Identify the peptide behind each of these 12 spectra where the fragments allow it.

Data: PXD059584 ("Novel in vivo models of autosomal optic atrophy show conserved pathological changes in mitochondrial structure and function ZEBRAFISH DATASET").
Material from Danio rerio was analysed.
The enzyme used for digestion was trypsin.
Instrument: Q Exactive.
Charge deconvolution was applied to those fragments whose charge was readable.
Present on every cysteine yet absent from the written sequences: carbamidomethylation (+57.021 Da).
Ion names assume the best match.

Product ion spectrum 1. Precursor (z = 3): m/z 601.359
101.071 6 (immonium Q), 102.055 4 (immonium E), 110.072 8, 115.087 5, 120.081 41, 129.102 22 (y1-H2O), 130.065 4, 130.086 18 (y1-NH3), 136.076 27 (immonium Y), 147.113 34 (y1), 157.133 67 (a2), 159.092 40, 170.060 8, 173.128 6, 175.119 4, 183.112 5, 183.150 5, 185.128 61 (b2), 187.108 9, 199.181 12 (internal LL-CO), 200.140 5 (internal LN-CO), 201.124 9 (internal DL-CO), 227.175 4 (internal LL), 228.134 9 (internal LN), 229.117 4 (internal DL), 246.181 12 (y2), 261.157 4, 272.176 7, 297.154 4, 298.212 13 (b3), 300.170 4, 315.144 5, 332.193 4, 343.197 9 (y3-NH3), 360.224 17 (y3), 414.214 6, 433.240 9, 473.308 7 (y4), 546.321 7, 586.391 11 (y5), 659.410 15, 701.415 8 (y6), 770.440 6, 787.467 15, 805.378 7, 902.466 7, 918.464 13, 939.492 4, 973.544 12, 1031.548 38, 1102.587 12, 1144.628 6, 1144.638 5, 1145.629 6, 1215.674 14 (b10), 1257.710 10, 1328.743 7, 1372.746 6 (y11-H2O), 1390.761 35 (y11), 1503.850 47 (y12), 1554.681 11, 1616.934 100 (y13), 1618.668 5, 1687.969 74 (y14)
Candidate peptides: {"IALLLREYQDLLNVK at M+1": "high"}
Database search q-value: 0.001
From protein: Notochord granular surface (ngs, B3DI58)
Position in protein: 398-412

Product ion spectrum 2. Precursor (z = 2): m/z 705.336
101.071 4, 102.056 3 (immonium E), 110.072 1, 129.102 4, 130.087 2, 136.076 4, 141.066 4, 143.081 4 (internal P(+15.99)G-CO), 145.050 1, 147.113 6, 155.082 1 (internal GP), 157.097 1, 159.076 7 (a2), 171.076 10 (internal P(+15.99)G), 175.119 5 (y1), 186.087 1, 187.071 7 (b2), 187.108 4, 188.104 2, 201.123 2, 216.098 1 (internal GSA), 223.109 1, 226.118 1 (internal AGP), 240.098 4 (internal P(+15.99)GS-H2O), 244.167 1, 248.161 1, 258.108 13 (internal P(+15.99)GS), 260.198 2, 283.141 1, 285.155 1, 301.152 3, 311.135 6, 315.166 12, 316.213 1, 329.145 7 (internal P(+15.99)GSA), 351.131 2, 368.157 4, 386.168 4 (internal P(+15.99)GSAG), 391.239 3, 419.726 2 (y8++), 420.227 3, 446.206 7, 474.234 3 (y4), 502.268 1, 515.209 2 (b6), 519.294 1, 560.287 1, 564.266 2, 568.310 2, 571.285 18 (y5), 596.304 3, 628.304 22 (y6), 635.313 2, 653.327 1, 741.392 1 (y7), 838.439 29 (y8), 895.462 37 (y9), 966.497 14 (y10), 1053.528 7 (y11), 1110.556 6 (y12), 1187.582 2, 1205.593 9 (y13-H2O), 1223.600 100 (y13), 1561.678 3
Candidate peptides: {"GEP(+15.99)GSAGPLGPP(+15.99)GER": "medium"}

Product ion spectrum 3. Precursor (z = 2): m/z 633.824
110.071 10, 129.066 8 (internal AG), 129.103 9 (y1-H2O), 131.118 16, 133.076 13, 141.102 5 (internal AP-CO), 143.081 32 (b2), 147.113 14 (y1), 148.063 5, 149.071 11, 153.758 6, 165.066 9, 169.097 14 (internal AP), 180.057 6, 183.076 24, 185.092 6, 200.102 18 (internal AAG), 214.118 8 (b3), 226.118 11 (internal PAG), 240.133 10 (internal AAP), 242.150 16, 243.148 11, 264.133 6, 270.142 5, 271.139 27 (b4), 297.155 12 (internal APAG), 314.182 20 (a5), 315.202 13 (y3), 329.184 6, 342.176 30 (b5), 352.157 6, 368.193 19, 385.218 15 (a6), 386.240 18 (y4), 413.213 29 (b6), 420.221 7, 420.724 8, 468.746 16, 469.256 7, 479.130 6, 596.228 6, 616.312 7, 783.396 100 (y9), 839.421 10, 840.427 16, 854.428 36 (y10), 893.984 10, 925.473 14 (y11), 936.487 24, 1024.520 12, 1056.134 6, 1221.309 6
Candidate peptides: {"AAAGAAAPAGGDAPAK": "high"}
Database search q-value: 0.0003
From protein: Large ribosomal subunit protein P1 (rplp1, Q6P5K5)
Position in protein: 73-88

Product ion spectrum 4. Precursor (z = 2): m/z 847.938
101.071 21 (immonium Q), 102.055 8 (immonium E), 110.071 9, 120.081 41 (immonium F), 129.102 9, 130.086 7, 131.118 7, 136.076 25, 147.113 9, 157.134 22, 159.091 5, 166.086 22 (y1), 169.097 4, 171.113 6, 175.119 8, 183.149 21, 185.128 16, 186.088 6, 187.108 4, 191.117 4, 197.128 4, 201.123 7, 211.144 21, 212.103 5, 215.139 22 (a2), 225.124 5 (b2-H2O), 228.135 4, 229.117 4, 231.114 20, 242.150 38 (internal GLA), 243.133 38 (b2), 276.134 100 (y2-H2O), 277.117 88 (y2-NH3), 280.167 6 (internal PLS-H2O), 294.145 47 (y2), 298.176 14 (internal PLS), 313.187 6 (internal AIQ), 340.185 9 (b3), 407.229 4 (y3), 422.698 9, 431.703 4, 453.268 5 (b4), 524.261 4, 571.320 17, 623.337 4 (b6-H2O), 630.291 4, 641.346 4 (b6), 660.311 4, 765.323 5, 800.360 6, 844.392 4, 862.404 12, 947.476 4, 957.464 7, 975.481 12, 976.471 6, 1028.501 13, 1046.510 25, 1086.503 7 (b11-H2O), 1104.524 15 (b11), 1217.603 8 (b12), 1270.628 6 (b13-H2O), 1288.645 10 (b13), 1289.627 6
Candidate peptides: {"IEPLSTGTM(+15.99)TGLAIQF": "high"}
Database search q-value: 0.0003
From protein: Matrilin-1 (matn1, A5WWJ4)
Position in protein: 108-123

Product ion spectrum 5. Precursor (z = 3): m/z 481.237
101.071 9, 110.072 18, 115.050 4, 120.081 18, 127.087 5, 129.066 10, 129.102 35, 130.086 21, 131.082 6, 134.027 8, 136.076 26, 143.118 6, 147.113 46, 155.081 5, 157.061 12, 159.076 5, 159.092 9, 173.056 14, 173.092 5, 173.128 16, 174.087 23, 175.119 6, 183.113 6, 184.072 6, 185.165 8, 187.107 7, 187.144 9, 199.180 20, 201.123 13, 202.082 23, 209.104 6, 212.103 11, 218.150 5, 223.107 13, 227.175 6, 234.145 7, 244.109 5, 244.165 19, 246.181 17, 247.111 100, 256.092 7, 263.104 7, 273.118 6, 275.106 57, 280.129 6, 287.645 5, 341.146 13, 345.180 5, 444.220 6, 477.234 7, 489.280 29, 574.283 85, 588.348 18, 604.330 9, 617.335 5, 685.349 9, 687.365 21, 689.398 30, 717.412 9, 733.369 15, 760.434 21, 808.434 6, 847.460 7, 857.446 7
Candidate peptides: unknown

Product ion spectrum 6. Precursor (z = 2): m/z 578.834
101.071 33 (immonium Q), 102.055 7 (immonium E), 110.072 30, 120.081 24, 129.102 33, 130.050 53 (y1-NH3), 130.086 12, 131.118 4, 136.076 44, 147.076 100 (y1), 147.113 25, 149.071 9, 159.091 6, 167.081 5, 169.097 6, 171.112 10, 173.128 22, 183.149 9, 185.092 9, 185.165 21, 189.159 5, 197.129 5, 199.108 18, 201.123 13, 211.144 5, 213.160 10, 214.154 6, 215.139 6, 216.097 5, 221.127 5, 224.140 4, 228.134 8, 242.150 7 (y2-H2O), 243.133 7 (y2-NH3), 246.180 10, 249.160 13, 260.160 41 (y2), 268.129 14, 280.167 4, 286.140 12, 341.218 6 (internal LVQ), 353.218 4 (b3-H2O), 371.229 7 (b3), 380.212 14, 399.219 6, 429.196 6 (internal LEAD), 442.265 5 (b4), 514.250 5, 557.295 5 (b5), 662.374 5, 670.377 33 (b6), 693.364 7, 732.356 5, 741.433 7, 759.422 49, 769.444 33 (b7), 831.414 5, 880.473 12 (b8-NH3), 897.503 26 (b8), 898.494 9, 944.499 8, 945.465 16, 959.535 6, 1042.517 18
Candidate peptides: {"KLEADLVQIQ": "high"}
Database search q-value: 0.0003

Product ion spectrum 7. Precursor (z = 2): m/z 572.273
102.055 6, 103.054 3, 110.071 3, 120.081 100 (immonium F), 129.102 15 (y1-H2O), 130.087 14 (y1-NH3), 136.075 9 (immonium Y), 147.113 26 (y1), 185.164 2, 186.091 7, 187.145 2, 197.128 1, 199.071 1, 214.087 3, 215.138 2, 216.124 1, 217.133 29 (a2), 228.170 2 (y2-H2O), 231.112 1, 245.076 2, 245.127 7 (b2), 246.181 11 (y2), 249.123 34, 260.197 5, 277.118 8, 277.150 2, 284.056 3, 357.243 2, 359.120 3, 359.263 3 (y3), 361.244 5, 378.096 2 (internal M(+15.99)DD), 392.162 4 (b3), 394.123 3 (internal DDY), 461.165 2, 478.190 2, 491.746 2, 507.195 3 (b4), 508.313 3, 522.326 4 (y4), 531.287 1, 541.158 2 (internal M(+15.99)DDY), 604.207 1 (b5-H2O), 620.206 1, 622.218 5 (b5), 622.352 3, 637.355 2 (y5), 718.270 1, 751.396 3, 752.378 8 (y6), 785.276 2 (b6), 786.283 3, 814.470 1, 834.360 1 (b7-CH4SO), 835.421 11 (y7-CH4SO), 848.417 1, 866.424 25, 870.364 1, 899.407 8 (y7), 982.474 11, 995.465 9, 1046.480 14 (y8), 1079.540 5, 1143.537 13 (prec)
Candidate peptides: {"PFM(+15.99)DDYLVK": "high"}
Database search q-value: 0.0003
From protein: Apolipoprotein A-Ib (apoa1b, A0A0R4IKF0)
Position in protein: 137-145

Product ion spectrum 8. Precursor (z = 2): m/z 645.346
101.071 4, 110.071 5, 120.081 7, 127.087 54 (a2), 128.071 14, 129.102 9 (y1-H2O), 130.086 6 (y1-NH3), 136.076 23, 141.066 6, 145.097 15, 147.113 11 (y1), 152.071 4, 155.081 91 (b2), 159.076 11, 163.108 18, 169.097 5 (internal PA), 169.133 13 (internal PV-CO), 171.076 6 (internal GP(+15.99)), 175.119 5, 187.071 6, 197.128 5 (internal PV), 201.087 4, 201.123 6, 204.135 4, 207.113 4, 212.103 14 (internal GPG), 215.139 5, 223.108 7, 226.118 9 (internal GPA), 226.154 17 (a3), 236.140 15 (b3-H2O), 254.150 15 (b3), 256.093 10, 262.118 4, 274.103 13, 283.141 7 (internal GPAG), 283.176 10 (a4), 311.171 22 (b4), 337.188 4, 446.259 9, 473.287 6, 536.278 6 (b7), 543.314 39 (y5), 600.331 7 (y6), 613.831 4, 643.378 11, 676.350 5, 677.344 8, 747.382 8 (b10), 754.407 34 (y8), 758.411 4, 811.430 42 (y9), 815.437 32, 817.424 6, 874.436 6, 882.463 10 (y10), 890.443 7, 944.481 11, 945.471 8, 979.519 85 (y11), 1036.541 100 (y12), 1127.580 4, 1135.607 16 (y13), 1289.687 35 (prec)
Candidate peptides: {"GPVGPAGPGGP(+15.99)P(+15.99)GLK": "very low"}

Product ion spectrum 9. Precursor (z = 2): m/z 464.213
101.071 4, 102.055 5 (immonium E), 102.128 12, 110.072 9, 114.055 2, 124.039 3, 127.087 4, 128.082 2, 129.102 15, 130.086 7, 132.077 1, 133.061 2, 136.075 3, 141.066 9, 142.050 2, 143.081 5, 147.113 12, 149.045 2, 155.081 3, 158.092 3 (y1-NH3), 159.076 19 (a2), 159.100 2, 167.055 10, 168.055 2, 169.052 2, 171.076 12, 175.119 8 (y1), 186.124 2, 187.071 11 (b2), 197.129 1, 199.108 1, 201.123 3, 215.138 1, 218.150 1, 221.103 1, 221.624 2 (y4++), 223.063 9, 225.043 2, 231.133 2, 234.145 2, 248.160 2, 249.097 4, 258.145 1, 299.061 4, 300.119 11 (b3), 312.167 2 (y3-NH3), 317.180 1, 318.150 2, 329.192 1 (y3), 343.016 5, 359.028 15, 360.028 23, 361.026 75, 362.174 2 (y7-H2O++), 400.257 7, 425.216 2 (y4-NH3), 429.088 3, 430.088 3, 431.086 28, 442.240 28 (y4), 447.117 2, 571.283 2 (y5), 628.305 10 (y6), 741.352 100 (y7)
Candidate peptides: {"GEP(+15.99)GEP(+15.99)GPR": "medium"}

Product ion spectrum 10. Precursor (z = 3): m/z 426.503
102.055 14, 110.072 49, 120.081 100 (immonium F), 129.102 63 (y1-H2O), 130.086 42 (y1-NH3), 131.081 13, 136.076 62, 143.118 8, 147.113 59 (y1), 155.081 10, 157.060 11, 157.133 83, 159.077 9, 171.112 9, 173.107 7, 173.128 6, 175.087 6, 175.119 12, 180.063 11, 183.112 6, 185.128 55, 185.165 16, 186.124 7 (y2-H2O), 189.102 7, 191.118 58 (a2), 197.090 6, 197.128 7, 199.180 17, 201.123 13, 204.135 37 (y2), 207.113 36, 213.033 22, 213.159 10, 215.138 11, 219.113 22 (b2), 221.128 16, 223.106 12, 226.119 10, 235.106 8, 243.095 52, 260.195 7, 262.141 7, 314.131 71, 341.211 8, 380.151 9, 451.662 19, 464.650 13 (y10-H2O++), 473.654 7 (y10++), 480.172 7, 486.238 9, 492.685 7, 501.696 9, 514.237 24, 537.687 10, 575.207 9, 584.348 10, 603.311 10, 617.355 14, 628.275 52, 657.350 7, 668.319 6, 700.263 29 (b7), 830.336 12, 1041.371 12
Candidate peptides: {"AFLSAGDSDGDGK, carrying a calcium ion in place of two protons (+37.947 Da) at an undetermined site": "low"}

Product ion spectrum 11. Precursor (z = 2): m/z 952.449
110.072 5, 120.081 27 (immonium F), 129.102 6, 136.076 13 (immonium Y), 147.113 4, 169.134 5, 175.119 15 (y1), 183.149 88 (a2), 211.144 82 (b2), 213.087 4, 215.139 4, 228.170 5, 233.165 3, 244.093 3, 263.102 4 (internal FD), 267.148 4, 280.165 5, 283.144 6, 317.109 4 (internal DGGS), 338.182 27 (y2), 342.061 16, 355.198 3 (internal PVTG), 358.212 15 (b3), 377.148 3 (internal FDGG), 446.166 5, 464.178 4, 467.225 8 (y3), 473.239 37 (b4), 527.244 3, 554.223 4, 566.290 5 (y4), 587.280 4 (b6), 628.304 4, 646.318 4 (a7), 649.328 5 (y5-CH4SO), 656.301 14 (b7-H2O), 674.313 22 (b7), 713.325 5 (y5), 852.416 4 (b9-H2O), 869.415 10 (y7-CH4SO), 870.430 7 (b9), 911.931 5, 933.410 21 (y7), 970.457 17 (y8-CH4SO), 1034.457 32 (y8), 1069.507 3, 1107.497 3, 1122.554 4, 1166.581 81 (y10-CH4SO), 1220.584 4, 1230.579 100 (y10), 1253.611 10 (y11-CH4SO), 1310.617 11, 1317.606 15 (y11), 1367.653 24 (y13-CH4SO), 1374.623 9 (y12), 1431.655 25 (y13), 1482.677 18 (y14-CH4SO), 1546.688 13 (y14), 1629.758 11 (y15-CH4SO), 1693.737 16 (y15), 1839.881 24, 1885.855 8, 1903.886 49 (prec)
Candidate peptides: {"PLFDGGSPVTGYM(+15.99)VEYR": "high"}
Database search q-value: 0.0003
From protein: Titin isoform X1 (ttn.2, A0AC58GHF7)
Position in protein: 24805-24821

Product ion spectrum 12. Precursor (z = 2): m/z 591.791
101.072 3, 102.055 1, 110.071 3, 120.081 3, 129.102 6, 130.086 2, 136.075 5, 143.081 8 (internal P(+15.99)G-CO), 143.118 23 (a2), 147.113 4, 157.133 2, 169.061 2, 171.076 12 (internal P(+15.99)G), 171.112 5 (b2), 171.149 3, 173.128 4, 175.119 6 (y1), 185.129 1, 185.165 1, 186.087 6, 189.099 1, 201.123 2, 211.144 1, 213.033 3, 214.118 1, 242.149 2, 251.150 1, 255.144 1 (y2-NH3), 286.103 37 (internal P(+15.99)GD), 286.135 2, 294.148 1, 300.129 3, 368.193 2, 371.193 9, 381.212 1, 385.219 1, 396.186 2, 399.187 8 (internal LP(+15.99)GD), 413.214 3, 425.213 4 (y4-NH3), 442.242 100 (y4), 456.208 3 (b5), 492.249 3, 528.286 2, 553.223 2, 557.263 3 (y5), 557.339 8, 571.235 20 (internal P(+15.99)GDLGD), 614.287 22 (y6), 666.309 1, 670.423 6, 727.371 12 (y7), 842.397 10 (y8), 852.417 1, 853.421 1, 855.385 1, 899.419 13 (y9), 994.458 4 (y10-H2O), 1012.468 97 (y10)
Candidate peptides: {"GLP(+15.99)GDLGDP(+15.99)GPR": "medium"}